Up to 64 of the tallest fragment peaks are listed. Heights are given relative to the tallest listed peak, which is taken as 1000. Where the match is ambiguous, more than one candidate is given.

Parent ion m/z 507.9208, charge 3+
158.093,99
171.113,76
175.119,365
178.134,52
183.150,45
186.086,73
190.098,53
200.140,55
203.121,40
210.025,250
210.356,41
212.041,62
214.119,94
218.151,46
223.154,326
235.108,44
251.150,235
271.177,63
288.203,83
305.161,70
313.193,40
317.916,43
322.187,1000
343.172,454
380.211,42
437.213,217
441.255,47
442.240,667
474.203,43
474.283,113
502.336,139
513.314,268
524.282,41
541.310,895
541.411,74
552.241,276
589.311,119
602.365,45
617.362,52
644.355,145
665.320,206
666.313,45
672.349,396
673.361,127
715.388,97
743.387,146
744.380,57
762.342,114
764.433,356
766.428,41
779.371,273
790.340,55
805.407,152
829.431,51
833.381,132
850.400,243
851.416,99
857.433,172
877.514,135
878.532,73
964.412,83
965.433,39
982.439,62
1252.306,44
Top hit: RADVVMANLDDFR, 99%
Modified residues: none; Chemical formula: C64H104N20O21S; Calculated monoisotopic mass: 1520.7406 Da; Precursor mass error: +0.0 ppm; Species: Cupriavidus metallidurans
Annotation: {"158.093": "y1-NH3", "175.119": "y1", "186.086": "int. AN", "305.161": "y2-NH3", "322.187": "y2", "343.172": "b3", "437.213": "y3", "442.240": "b4", "513.314": "a5", "524.282": "b5-NH3", "541.310": "b5", "552.241": "y4", "644.355": "a6", "665.320": "y5", "672.349": "b6", "715.388": "a7", "743.387": "b7", "762.342": "y6-NH3", "779.371": "y6", "829.431": "a8", "833.381": "y7-NH3", "850.400": "y7", "857.433": "b8", "964.412": "y8-NH3"}

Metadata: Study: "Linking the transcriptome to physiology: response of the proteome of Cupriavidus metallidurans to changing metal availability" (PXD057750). Organism of origin: Cupriavidus metallidurans CH34. Experimental condition: medium: Tris-buffered mineral salt medium with sodium gluconate. Digestion enzyme: trypsin. Instrument: Orbitrap Exploris 480 (fragmentation by HCD).